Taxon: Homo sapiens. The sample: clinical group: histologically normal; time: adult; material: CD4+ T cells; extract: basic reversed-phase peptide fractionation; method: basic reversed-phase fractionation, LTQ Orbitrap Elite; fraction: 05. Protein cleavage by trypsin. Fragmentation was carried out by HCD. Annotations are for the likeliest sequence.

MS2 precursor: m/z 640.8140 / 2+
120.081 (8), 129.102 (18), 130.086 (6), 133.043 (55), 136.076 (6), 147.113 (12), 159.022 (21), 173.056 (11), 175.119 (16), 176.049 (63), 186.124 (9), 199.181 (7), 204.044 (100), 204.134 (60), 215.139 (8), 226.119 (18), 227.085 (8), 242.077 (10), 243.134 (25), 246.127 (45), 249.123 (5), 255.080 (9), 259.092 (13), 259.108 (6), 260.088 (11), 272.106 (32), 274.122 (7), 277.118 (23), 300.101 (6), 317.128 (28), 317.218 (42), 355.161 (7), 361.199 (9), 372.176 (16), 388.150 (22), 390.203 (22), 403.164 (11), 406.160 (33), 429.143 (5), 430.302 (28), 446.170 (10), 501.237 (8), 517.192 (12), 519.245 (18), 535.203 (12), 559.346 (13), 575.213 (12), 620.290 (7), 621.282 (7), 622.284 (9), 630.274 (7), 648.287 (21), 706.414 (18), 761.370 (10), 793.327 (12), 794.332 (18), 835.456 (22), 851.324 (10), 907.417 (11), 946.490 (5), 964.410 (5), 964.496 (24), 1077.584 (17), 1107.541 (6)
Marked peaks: 147.113: y1 +K, 204.134: y2 +G, 317.218: y3 +L, 430.302: y4 +L, 559.346: y5 +E, 706.414: y6 +F, 835.456: y7 +E, 964.496: y8 +E, 1077.584: y9 +L, 204.044: b1 +(+43.01)-C(+57.02), 317.128: b2 +L, 446.170: b3 +E, 575.213: b4 +E, 851.324: b6 +FE, 964.410: b7 +L, 129.102: y1-H2O, 130.086: y1-NH3, 186.124: y2-H2O, 946.490: y8-H2O, 176.049: a1, 215.139: internal-LE-CO, 243.134: internal-LE, 249.123: internal-EF-CO, 259.092: internal-EE, 259.108: internal-EF-H2O, 277.118: internal-EF, 372.176: internal-LEE, 388.150: internal-EEF-H2O, 390.203: internal-FEL, 406.160: internal-EEF, 519.245: internal-LEEF, 535.203: internal-EEFE, 120.081: immonium F, 133.043: immonium C(cam)
Top candidate: (+43.01)-C(+57.02)LEEFELLGK - 99%
PTMs: carbamylation on the N-terminus and carbamidomethylation on C1
Chemical formula: C56H89N13O19S
Theoretical neutral mass: 1279.6118 Da
Mass error: +1.3 ppm
Cleavages seen: 9 of 9
Order not shown by the fragments: none